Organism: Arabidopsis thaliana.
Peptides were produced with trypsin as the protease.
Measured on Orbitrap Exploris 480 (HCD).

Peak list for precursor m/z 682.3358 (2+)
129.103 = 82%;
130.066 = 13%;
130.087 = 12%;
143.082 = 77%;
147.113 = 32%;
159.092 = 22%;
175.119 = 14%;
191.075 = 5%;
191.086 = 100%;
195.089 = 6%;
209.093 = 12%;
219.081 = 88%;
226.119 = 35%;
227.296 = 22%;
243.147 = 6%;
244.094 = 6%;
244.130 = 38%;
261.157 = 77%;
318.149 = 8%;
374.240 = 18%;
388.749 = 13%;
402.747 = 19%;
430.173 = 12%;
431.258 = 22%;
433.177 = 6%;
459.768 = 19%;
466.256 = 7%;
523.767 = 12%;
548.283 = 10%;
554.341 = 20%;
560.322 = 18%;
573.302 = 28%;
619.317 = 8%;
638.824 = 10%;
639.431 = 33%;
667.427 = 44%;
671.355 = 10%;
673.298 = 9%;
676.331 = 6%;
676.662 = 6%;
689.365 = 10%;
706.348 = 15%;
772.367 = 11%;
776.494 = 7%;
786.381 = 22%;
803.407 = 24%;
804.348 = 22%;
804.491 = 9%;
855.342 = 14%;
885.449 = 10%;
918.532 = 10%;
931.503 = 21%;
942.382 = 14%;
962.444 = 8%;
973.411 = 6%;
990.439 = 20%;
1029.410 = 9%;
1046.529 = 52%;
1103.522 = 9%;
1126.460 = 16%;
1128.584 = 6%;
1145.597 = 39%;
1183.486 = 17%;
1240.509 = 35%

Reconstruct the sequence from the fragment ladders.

Charge 2+ and m/z 682.3358 put the neutral mass of the precursor at 1362.657 Da.

The y series goes from the C-terminus, and its starting value is water plus a proton (19.018):
y1 147.113: +128.095 = K
y2 261.157: +114.044 = N
y3 374.240: +113.083 = L/I
y4 560.322: +186.082 = W
y5 689.365: +129.043 = E
y6 803.407: +114.042 = N
y7 931.503: +128.096 = K
y8 1046.529: +115.026 = D
y9 1145.597: +99.068 = V
Difference between MH+ and the last y ion: 218.07 = maybe A + M(+15.99), or M + S; order not shown

b series (read from the N-terminus; start 1.007, a proton):
b2 219.081: +218.074 = maybe A + M(+15.99), or M + S; order not shown
b3 318.149: +99.068 = V
b4 433.177: +115.028 = D
b? 990.439: +557.262 = an unresolved gap
b? 1103.522: +113.083 = L/I
Remainder from the last b ion to MH+ minus water: 242.13 = maybe E + L/I, or K + N; order not shown

So far the sequence reads <218.074>VDKNEWLNK, with masses in place of the unread parts. I and L are not distinguished.

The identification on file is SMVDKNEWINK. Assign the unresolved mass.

218.074 = SM (calculated 218.073)
Its calculated mass is 1362.660 Da, and the precursor gives 1362.657.

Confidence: 0.99
Ion assignments: 129.103 = y1-H2O | 130.087 = y1-NH3 | 147.113 = y1 | 159.092 = imm W | 191.086 = a2 | 219.081 = b2 | 243.147 = y2-H2O | 244.094 = internal NE | 244.130 = y2-NH3 | 261.157 = y2 | 318.149 = b3 | 374.240 = y3 | 430.173 = internal NEW | 433.177 = b4 | 466.256 = y7^2 | 523.767 = y8^2 | 560.322 = y4 | 573.302 = y9^2 | 638.824 = y10^2 | 671.355 = y5-H2O | 689.365 = y5 | 786.381 = y6-NH3 | 803.407 = y6 | 931.503 = y7 | 962.444 = a8 | 973.411 = b8-NH3 | 990.439 = b8 | 1046.529 = y8 | 1103.522 = b9 | 1145.597 = y9